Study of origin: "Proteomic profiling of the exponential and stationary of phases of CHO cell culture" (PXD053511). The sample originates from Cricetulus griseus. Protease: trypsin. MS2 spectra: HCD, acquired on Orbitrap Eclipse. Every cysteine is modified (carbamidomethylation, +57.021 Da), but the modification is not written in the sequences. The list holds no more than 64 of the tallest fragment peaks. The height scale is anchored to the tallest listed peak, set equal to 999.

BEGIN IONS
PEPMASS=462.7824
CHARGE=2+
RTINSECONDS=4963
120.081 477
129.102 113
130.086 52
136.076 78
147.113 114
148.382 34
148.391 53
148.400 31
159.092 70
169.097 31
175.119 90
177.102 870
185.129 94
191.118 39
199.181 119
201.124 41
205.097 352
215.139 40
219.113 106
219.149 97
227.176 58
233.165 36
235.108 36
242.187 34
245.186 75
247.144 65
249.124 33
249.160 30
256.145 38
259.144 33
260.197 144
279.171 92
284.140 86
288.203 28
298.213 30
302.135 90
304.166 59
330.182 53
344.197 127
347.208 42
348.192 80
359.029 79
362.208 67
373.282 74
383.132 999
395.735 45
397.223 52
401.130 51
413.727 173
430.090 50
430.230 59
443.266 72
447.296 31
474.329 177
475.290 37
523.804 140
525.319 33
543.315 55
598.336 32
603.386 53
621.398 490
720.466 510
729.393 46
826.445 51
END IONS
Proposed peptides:
1. GFVFTLIK (high)
Elemental formula: C47H73N9O10
Precursor error: +2.4 ppm
Explained intensity: 57%
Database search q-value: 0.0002
Protein's organism: Cricetulus griseus
Marked peaks: 147.113 (y1+), 260.197 (y2+), 373.282 (y3+), 474.329 (y4+), 621.398 (y5+), 720.466 (y6+), 205.097 (b2+), 304.166 (b3+), 129.102 (y1-H2O+), 130.086 (y1-NH3+), 242.187 (y2-H2O+), 603.386 (y5-H2O+), 177.102 (a2+), 199.181 (int. LI-CO), 215.139 (int. TL), 219.149 (int. FV-CO), 227.176 (int. LI), 247.144 (int. FV), 249.124 (int. FT), 330.182 (int. VFT-H2O), 344.197 (int. FTL-H2O), 348.192 (int. VFT), 362.208 (int. FTL), 475.290 (int. FTLI), 120.081 (imm(F))